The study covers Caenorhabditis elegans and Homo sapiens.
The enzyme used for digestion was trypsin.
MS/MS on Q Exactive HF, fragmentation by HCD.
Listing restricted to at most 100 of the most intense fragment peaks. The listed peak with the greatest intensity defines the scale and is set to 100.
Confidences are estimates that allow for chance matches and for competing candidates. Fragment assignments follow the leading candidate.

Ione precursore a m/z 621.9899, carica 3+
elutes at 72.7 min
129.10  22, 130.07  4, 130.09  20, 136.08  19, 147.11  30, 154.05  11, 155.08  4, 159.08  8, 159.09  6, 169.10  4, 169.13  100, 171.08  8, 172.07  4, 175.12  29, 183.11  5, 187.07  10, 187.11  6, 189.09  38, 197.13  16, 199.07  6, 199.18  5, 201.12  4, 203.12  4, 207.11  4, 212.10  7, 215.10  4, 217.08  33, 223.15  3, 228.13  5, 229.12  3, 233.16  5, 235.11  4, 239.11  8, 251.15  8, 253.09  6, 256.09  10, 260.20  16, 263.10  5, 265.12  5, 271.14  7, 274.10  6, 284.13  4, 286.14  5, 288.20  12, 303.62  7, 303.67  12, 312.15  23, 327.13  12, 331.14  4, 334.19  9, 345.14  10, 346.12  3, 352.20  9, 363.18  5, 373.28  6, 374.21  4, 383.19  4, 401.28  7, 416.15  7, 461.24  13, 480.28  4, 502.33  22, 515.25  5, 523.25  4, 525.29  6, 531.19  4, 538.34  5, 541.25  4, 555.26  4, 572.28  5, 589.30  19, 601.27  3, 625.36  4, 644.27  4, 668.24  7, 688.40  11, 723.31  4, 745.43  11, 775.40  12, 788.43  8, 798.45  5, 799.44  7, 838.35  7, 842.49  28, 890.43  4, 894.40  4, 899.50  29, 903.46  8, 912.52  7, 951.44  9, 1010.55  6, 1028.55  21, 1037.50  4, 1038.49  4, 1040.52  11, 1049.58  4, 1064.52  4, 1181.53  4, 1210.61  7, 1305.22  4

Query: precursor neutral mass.
1862.948 Da. Working: subtract the proton mass 1.00728 from the m/z, then multiply by 3.

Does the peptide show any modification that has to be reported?
Negative.

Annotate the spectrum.
129.10: y1-H2O
130.09: y1-NH3
136.08: imm. Y
147.11: y1
169.13: a2
197.13: b2
256.09: internal DAS-H2O
260.20: y2
274.10: internal DAS
312.15: b3
345.14: internal DASA
373.28: y3
383.19: b4
416.15: internal HDY
523.25: b6-H2O
541.25: b6
625.36: y5
788.43: y6
903.46: y7
1040.52: y8
1210.61: y10

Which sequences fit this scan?
PVDASALGLHDYHDIIK
Confidence: 99%
Not ruled out: none close

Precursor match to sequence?
Error in ppm: -2.6 (calculated m/z 621.9915).

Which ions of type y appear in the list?
y1, y2, y3, y5, y6, y7, y8 and y10.

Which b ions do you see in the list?
b2, b3, b4 and b6.